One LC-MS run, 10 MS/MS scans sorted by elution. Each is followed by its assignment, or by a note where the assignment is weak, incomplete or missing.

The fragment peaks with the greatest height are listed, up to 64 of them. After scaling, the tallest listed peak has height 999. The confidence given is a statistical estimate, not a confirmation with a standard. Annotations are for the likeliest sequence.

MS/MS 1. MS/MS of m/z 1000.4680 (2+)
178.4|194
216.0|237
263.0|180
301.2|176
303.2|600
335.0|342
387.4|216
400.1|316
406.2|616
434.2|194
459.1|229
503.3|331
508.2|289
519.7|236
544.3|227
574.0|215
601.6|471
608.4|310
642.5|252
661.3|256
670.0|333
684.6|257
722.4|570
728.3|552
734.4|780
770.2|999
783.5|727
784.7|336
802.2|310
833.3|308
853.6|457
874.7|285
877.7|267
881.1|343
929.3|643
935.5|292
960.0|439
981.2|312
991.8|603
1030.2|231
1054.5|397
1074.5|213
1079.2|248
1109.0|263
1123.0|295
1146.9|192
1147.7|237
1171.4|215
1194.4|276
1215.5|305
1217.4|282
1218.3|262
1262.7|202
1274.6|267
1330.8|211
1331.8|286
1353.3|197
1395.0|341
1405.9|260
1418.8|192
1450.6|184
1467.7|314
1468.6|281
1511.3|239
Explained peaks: -
Putative peptide: none found

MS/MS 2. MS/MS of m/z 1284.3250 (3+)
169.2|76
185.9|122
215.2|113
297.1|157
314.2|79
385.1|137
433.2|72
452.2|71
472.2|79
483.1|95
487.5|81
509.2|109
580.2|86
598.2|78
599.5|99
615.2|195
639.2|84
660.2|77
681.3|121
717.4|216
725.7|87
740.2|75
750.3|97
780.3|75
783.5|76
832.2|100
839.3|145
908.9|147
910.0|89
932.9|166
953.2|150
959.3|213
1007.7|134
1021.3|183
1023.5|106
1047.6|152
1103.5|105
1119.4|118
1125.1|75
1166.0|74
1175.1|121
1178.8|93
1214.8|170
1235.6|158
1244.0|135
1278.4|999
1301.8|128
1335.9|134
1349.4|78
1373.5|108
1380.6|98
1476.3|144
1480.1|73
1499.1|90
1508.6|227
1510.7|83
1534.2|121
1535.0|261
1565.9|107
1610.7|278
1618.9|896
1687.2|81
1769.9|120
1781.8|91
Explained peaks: -
Putative peptide: unknown

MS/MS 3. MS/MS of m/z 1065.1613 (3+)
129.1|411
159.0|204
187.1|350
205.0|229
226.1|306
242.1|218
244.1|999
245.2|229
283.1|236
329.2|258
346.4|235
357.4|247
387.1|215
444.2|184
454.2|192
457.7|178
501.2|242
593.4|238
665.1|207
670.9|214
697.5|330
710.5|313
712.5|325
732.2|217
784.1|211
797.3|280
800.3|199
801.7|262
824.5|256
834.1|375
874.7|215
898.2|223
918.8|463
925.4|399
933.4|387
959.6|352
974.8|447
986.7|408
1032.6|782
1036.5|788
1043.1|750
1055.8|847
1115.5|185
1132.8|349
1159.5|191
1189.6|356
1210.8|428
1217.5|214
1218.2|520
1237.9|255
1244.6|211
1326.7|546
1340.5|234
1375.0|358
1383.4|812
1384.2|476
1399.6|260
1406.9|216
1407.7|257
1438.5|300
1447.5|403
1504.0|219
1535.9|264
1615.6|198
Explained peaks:
244.1	y2 +PK
357.4	y3 +L
710.5	y6 +CSY
797.3	y7 +S
824.5	y15++
874.7	y16++ +T
925.4	y17++ +T
974.8	y18++ +V
1032.6	y19++ +D
1132.8	y21++ +TV
1189.6	y22++ +N
1218.2	y23++ +G
1383.4	y26++ +DSE
1447.5	y27++ +Q
1504.0	y28++ +L
187.1	b2 +VS
129.1	y1-H2O
226.1	y2-H2O
159.0	a2
1217.5	a12
Putative peptide: VSLQDSEGNTVDVTTKDN[Deamidated]GNGTYSCSYLPK
Confidence in the match: low, 45%
Could also be: VSLQDSEGNTVDVTTKDNGN[Deamidated]GTYSCSYLPK - low, 40%; VSLQDSEGNTVDVTTKDNGNGTYSCSYLPK via the M+1 peak - very low, 5%
Either deamidation, or the instrument picked a heavier isotope.

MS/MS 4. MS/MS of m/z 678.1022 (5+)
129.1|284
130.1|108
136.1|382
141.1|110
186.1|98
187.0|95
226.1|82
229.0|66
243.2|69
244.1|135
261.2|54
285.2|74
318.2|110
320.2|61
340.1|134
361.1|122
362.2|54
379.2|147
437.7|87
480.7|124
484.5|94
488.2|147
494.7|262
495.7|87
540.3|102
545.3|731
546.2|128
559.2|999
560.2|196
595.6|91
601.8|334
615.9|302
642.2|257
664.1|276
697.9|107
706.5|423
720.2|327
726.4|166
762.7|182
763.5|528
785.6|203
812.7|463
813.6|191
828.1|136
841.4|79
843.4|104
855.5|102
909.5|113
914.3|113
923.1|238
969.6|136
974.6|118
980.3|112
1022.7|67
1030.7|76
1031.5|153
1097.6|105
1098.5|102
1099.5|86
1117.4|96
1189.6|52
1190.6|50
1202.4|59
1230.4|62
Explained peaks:
261.2	y2 +NK
318.2	y3 +G
488.2	y5 +GL
706.5	y7 +SM
843.4	y8 +H
914.3	y9 +A
1189.6	y11 +FQ
595.6	y11++
664.1	y12++ +H
828.1	y15++ +TNL
909.5	y16++ +Y
1030.7	y19++ +GGQ
1117.4	b10
559.2	b10++
1230.4	b11 +I
615.9	b11++
785.6	b15++
974.6	b18++ +YTN
129.1	y1-H2O
243.2	y2-H2O
244.1	y2-NH3
1202.4	a11
136.1	imm. Y
Putative peptide: SGNADVYENEIPGGQYTNLHFQAHSMGLGNK with a calcium ion in place of two protons (+37.947 Da) (unlocalised)
Confidence in the match: fairly high, 90%

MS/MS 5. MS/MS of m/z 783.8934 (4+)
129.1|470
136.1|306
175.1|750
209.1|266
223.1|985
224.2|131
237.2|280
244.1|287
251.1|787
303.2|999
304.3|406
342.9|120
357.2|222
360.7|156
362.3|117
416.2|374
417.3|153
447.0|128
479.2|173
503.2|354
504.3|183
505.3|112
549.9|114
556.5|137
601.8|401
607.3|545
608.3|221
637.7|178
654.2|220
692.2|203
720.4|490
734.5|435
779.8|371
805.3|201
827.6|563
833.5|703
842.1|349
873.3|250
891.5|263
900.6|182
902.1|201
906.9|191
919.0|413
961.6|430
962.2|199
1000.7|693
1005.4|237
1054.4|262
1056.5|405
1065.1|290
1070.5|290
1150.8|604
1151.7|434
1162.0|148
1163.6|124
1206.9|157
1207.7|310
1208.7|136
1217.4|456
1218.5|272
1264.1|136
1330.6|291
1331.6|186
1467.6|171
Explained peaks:
175.1	y1 +R
303.2	y2 +Q
416.2	y3 +I
209.1	y3++
503.2	y4 +S
654.2	y5 +C[Trioxidation]
1054.4	y8 +ERD
1217.4	y9 +Y
1330.6	y10 +L
1467.6	y11 +H
919.0	y15++
1000.7	y16++ +Y
1150.8	y19++ +GDK
1206.9	y20++ +L
805.3	y20+++
1264.1	y21++ +I
961.6	y24+++ +EVQ
251.1	b2 +HI
479.2	b4 +EV
607.3	b5 +Q
720.4	b6 +I
360.7	b6++
1005.4	b9 +LGD
734.5	b13++
902.1	b16++ +VVH
601.8	b16+++
223.1	a2
779.8	prec-H2O++++
136.1	imm. Y
608.3	b5 isotope
1218.5	y9 isotope
1331.6	y10 isotope
Putative peptide: HIEVQILGDKYGNVVHLYERDC[Trioxidation]SIQR
Confidence in the match: fairly high, 90%
PTMs: trioxidation on C22
Formula: C135H214N40O44S
Precursor mass error: -0.4 ppm
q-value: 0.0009

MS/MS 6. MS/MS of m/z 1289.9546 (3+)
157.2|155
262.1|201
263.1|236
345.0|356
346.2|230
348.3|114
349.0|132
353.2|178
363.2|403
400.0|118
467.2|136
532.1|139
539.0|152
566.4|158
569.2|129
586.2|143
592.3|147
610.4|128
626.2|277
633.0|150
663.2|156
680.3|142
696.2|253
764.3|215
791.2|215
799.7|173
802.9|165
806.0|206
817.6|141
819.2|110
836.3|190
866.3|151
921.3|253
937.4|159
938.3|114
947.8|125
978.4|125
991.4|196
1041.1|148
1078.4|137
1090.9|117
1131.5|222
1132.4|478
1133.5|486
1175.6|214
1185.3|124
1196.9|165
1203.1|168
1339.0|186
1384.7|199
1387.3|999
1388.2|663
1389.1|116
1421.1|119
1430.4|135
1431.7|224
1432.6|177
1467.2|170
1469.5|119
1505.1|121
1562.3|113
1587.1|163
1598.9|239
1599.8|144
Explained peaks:
626.2	y5
1131.5	y10
566.4	y10++
1090.9	y21++
1339.0	y27++
1387.3	y28++ +P
1587.1	y33++
1203.1	y37+++
262.1	b2 +NF
363.2	b3 +T
696.2	b6 +MDS
866.3	b8 +VA
937.4	b9 +A
592.3	b5-NH3
991.4	y19++ or b10-NH3
938.3	b9 isotope
Putative peptide: NFTMDSVAAASPPSVAAATPSAPQPAVQ[Deamidated]APGSTYPNHMK
Confidence in the match: very low, 25%
Could also be: NFTMDSVAAASPPSVAAATPSAPQPAVQAPGSTYPN[Deamidated]HMK - very low, 20%; NFTMDSVAAASPPSVAAATPSAPQ[Deamidated]PAVQAPGSTYPNHMK - very low, 5%; something else - low, 50%
Same sequence; the site is what is uncertain.

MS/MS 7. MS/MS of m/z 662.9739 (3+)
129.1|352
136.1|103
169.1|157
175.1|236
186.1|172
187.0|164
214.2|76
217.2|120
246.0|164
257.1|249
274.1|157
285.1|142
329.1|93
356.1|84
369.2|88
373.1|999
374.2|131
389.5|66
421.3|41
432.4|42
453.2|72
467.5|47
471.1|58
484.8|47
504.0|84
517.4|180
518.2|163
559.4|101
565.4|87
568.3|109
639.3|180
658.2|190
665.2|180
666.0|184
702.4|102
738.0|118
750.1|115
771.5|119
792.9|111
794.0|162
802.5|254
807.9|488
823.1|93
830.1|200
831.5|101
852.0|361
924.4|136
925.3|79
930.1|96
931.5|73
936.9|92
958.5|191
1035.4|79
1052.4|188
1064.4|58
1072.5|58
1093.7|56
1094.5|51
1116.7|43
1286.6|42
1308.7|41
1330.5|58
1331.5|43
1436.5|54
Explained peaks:
175.1	y1 +R
373.1	y3 +PT
559.4	y5 +AD
931.5	y9
802.5	y15++
852.0	y16++ +V
930.1	y18++ +GV
958.5	y19++ +G
129.1	b2 +AG
186.1	b3 +G
285.1	b4 +V
807.9	b17++
257.1	a4
665.2	b14++ or a8
136.1	imm. Y
374.2	y3 isotope
Putative peptide: AGGVVEAAISYTGDVADPTR with a calcium ion in place of two protons (+37.947 Da); the site is not settled
Confidence in the match: fairly high, 90%

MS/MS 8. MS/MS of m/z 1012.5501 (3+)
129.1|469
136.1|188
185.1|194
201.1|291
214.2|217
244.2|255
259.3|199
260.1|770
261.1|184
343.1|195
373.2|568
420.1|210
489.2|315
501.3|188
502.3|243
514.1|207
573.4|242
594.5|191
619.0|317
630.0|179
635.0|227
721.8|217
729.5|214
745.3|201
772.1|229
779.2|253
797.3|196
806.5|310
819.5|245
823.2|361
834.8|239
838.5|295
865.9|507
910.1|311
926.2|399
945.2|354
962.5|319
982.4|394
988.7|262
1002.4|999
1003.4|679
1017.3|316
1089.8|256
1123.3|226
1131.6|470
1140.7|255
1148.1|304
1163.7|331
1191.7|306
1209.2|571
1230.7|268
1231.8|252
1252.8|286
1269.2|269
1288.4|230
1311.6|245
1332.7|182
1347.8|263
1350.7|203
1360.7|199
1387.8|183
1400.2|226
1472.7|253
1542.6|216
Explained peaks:
489.2	y4
1002.4	y9
1131.6	y10 +E
1472.7	y13 +LEV
1209.2	y22++
806.5	y22+++
926.2	y25+++ +IFV
260.1	b2 +MQ
373.2	b3 +I
838.5	b15++
1017.3	b18++ +EVE
129.1	y1-H2O
343.1	y3-NH3
502.3	b4-H2O
1230.7	y11 or b11-NH3
1003.4	y9 isotope
Putative peptide: MQIFVKTLTGKTITLEVEPSDTIENVK via the M+1 peak
Confidence in the match: medium, 65%
Could also be: something else - very low, 35%

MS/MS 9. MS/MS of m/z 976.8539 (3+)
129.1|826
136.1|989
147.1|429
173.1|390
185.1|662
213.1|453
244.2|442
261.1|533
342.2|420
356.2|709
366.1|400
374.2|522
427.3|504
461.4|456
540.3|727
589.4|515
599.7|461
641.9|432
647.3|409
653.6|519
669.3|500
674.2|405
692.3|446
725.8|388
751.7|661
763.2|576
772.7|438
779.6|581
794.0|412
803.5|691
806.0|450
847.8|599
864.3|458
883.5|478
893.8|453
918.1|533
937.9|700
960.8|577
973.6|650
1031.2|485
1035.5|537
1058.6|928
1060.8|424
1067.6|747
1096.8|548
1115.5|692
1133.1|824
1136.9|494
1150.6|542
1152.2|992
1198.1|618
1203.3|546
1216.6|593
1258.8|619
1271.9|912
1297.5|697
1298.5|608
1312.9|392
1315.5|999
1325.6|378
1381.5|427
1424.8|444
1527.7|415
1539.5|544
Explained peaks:
147.1	y1 +K
806.0	y15++
1203.3	y21++
1060.8	b10
1216.6	b11 +R
129.1	y1-H2O
244.2	a3
136.1	imm. Y
Putative peptide: LTGPPGMIHRRTPQPAHVQQTGGSYLK via the M+1 peak
Confidence in the match: low, 45%
Could also be: something else - low, 55%

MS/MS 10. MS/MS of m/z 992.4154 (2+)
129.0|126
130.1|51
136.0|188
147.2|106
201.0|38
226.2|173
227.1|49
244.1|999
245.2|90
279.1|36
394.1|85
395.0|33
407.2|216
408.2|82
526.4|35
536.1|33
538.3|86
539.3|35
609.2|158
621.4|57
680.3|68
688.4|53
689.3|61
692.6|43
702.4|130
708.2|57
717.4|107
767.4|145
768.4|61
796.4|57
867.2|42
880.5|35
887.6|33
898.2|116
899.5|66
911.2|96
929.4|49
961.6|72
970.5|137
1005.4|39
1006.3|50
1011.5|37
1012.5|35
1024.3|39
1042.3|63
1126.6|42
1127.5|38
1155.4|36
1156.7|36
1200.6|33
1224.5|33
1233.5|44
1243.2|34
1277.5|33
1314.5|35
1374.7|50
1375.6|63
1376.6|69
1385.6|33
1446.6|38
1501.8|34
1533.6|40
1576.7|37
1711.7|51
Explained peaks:
147.2	y1 +K
244.1	y2 +P
407.2	y3 +Y
538.3	y4 +M
609.2	y5 +A
680.3	y6 +A
767.4	y7 +S
898.2	y8 +M
1011.5	y9 +I
1126.6	y10 +D
1376.6	y12 +PE[Cation:Al]
911.2	y16++
279.1	b2 +YD
394.1	b3 +D
1375.6	b12
1446.6	b13 +A
129.0	y1-H2O
226.2	y2-H2O
880.5	y8-H2O
408.2	y3 isotope
539.3	y4 isotope
768.4	y7 isotope
1127.5	y10 isotope
Putative peptide: YDDITPEDIMSAAMYPK with an aluminium ion in place of three protons (+23.958 Da) (unlocalised)
Confidence in the match: fairly high, 90%

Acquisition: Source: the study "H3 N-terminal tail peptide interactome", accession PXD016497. Sample source (organism): Xenopus laevis. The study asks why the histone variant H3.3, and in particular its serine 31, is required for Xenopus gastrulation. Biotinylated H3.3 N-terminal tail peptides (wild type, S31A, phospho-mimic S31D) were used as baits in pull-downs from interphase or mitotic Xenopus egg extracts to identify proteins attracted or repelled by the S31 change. Enzyme: trypsin. Peptides were fragmented with HCD and the spectra were recorded on Orbitrap Fusion. Fragment tolerance: 0.5 m/z.